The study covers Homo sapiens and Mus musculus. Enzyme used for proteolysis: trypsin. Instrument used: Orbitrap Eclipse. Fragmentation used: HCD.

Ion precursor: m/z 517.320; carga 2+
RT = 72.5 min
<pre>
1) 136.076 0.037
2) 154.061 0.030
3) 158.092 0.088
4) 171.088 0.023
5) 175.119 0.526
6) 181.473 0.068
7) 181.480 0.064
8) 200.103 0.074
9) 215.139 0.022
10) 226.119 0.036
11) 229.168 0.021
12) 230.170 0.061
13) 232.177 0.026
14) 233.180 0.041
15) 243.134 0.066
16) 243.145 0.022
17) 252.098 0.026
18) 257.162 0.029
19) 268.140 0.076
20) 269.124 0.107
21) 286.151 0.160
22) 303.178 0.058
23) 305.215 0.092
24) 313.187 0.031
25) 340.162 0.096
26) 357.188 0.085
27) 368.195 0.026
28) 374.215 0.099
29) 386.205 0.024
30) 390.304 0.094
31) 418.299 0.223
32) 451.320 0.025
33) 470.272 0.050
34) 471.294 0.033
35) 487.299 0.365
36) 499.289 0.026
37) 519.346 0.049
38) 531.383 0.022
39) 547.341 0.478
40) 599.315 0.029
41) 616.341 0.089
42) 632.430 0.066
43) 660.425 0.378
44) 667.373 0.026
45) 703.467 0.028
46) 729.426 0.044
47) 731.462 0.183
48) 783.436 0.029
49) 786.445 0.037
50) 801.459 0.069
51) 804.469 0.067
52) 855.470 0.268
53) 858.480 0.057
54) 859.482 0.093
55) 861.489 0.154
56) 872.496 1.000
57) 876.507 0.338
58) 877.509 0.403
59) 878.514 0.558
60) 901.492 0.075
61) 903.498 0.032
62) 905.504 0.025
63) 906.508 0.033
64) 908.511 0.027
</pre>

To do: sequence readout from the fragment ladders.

A precursor at m/z 517.320 with charge 2+ means a neutral mass of 1032.625 Da.

y-ion series, C-terminus onward, starting at 19.018 (water plus a proton):
y1 175.119: +156.101 = R
y ion 303.178: +128.059 = tentatively Q, or A + G, order unknown
y ion 374.215: +71.037 = A
y ion 487.299: +113.084 = L/I
y ion 616.341: +129.042 = E
From the end of the y ladder to the whole peptide (MH+): 417.29 = L/I with the terminal +304.21

Stepping through the b ions from the N-terminus, beginning from a proton (1.007):
b1 418.299: +417.292 = L/I with the terminal +304.21
b2 547.341: +129.042 = E
b3 660.425: +113.084 = L/I
b4 731.462: +71.037 = A
MH+ minus water minus the last b ion: 284.16 = tentatively Q + R, order unknown

Together the steps give [+304.2071]-LELA[128.059]R, with each open stretch written as its mass. Mass does not tell L from I, so L stands for either.

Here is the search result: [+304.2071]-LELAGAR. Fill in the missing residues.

The gap of 128.059 is GA, calculated 128.059.
Peptide mass: 1032.625 Da (calculated).

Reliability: 90%
Peak labels:
- y1-NH3, 158.092
- y1, 175.119
- internal-AGA, 200.103
- y3-NH3, 286.151
- y3, 303.178
- intact tag, 305.215
- internal-LAGA, 313.187
- y4-NH3, 357.188
- y4, 374.215
- a1, 390.304
- b1, 418.299
- y5-NH3, 470.272
- y5, 487.299
- a2, 519.346
- b2, 547.341
- y6-NH3, 599.315
- y6, 616.341
- a3, 632.430
- b3, 660.425
- a4, 703.467
- b4, 731.462